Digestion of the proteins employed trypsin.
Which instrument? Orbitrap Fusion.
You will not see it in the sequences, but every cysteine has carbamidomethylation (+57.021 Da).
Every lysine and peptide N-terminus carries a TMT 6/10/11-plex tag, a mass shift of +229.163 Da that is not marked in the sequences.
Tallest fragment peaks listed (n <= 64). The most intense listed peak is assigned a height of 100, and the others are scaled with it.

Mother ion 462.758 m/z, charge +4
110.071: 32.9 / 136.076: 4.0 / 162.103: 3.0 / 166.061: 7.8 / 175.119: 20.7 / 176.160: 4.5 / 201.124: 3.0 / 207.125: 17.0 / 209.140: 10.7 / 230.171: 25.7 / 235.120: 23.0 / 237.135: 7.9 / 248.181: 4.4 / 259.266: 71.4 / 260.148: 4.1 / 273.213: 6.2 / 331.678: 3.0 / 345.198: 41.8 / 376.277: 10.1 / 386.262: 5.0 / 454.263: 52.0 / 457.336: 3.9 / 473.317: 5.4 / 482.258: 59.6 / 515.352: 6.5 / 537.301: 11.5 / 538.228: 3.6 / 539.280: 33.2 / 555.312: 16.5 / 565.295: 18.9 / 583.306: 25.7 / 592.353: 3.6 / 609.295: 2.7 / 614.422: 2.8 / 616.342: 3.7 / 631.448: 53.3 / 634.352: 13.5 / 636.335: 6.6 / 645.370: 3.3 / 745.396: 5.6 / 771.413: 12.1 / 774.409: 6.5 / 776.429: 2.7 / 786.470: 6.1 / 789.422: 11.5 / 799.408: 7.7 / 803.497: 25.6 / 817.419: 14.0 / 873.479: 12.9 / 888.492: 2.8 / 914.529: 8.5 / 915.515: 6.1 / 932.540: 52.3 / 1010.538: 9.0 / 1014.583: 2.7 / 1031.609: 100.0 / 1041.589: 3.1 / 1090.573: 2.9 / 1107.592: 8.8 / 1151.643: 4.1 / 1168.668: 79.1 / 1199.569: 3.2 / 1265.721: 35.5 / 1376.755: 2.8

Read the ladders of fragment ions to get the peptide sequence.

Charge 4+ and m/z 462.758 put the neutral mass of the precursor at 1847.003 Da.

Series: y; read from: C-terminus; start: water plus a proton (19.018):
y1 175.119: +156.101 = R
y3 631.448: +456.329 = a mass that would fit K(+229.16) + V
y5 803.497: +172.049 = a mass that would fit D + G
y6 932.540: +129.043 = E
y7 1031.609: +99.069 = V
y8 1168.668: +137.059 = H
y9 1265.721: +97.053 = P
Taking the last y ion from MH+ leaves 582.29 = an open gap

With a proton (1.007) as the starting point, the b ladder from the N-terminus reads:
b1 345.198: +344.191 = D with the terminal +229.16
b2 482.258: +137.060 = H
b3 583.306: +101.048 = T
b5 817.419: +234.113 = a mass that would fit A + Y, or F + S, or H + P

Result: DHTPHVE<gap 172.049><gap 456.329>R, incomplete where a mass is shown.

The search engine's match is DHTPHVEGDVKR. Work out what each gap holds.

172.049 Da is GD, whose residues add up to 172.048.
456.329 Da is VK(tmt), whose residues add up to 456.326.
Whole peptide: calculated 1847.006 Da, measured 1847.003.

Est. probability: 0.99
Labelled peaks: 110.07 immonium H; 175.12 y1; 207.13 int(PH-CO); 209.14 int(HV-CO); 230.17 tag ion; 235.12 int(PH); 237.14 int(HV); 331.68 b4-H2O^2; 345.20 b1; 454.26 a2; 457.34 int(VK); 482.26 b2; 515.35 y2-NH3; 555.31 a3; 565.30 b3-H2O; 583.31 b3; 609.30 b9^2; 614.42 y3-NH3; 631.45 y3; 786.47 y5-NH3; 789.42 a5; 799.41 b5-H2O; 803.50 y5; 817.42 b5; 914.53 y6-H2O; 915.52 y6-NH3; 932.54 y6; 1014.58 y7-NH3; 1031.61 y7; 1151.64 y8-NH3; 1168.67 y8; 1199.57 b9-H2O; 1265.72 y9